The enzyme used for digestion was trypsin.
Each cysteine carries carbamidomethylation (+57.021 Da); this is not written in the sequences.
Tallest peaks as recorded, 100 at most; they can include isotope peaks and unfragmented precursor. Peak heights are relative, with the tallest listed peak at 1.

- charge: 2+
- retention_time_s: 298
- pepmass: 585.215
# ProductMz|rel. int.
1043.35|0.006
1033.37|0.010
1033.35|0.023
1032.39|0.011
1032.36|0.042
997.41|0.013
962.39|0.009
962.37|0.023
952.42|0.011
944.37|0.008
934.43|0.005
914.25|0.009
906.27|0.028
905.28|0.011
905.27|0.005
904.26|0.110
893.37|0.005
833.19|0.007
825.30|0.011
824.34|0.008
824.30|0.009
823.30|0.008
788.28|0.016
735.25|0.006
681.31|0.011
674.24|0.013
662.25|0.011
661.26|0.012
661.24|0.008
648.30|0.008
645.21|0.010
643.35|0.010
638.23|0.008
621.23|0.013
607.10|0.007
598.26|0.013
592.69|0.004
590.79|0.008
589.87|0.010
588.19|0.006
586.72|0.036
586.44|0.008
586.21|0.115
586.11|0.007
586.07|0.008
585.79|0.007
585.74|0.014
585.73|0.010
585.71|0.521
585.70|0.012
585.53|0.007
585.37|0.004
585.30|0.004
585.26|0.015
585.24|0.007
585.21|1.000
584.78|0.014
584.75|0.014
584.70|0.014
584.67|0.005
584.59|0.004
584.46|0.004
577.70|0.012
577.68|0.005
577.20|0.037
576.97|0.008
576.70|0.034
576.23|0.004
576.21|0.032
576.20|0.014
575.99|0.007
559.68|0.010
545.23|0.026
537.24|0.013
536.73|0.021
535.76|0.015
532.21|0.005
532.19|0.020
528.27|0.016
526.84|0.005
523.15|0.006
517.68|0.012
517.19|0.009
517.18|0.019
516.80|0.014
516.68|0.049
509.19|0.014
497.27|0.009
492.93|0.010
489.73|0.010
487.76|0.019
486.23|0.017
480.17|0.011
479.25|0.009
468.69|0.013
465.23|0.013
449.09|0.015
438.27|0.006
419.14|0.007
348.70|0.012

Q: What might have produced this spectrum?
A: HKY(ph)ENY(ph)R 0.98

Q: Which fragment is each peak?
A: 532.19: y3, 661.24: y4, 904.26: y5, 1032.36: y6, 516.68: y6^2, 509.19: b3, 638.23: b4, 735.25: b5-NH3, 576.21: precursor-H2O^2, 576.70: precursor-NH3^2, 585.21: precursor^2, 577.20: precursor-NH3^2 M+1, 577.70: precursor-NH3^2 M+2, 905.27: y5 M+1, 1033.35: y6 M+1

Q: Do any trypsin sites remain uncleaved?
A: 1, namely after K2.

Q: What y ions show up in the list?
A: y3, y4, y5 and y6.

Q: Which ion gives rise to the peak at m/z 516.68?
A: Peak m/z 516.68 -> y6^2: the last 6 residues (KYENYR), charge 2+.

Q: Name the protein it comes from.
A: Zinc finger protein 644 (ZNF644, Q9H582), residues 742 to 748.